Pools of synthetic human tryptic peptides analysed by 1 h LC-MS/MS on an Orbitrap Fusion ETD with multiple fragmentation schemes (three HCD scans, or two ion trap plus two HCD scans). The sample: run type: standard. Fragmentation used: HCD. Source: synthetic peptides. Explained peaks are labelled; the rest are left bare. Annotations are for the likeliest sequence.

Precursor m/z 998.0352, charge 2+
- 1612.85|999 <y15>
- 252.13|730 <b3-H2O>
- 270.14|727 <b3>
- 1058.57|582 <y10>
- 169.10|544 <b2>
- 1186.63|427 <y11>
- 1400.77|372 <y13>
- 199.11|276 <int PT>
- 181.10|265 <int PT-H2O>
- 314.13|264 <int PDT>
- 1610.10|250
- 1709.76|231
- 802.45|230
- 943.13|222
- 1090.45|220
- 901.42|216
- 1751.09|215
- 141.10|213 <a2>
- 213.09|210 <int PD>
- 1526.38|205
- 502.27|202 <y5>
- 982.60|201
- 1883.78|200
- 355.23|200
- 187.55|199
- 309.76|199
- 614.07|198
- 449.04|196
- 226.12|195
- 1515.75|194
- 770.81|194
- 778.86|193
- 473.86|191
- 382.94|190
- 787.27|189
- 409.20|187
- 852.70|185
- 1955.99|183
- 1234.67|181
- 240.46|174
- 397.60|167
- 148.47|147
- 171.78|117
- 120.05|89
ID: APTLPDTLQGSLLWAAGQR
Estimated confidence: 90%
Modifications: none
Molecular formula: C89H143N25O27
Monoisotopic mass: 1994.0585 Da
Precursor error: -1.3 ppm
Share of listed intensity explained: 49%
Residues the ladder does not order: A1-P2, P5-D6, T7-L8, G10-W14, A15-R19